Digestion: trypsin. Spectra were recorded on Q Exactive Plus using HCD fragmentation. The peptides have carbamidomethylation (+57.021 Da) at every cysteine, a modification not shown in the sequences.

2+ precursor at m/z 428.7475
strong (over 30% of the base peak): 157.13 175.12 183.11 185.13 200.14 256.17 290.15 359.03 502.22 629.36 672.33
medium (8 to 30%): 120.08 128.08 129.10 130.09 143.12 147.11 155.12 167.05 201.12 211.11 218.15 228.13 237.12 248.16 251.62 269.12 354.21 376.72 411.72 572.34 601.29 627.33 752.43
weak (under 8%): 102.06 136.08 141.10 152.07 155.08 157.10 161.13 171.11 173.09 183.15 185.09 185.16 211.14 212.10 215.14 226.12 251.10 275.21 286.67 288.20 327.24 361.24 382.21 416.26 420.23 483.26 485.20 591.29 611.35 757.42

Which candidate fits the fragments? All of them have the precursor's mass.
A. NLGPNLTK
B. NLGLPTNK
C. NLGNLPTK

The answer is A.

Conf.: 0.99
Labelled peaks:
mz,ion
200.14,a2+
629.36,y6+
129.10,y1-H2O+
228.13,b2+
147.11,y1+
572.34,y5+
354.21,a4+
130.09,y1-NH3+
269.12,internal-GPN
211.11,b2-NH3+
248.16,y2+
382.21,b4+
361.24,y3+
286.67,y5++
611.35,y6-H2O+
420.23,precursor-NH3++